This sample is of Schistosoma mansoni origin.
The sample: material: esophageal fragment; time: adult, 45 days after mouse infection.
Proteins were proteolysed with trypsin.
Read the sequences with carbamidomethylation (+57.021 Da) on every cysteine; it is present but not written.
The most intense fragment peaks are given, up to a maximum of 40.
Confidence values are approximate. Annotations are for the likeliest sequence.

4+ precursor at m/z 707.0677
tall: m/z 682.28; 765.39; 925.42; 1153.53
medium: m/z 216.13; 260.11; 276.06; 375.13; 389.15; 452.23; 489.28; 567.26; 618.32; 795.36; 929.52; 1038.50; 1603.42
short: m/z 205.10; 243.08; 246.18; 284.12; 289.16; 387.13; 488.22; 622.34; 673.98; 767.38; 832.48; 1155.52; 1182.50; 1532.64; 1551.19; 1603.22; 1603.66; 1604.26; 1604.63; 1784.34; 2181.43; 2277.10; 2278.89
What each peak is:
m/z 289.16: y2
m/z 452.23: y3
m/z 567.26: y4
m/z 682.28: y5
m/z 795.36: y6
Best hit: ISKPYEYHTENFYDNELDDYNR (0.60); else other (0.40)
Measured neutral mass: 2824.242 Da